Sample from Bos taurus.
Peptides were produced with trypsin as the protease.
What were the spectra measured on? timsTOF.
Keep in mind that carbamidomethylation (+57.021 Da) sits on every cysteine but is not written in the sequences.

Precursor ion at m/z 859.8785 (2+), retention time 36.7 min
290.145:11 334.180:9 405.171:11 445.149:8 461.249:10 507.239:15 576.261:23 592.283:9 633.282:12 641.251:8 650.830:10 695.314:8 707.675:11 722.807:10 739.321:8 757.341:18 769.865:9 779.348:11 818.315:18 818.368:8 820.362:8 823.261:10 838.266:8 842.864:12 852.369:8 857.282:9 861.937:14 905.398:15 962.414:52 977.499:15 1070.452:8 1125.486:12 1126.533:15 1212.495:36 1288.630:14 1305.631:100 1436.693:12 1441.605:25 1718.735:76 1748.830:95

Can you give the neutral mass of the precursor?
The m/z less the proton mass (1.00728), all multiplied by 2, is 1717.742 Da.

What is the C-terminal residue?
Residue: arginine (R).

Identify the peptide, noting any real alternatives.
YLTESYGSGQDIDDR (confidence 99%)

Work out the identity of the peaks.
y2 +DR	290.145
y3 +D	405.171
y5 +DI	633.282
y7 +GQ	818.368
y8 +S	905.398
y9 +G	962.414
y10 +Y	1125.486
y11 +S	1212.495
b4	507.239
b6 +SY	757.341
b5-H2O	576.261
b6-H2O	739.321
precursor	1718.735

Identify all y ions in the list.
y2, y3, y5, y7, y8, y9, y10 and y11.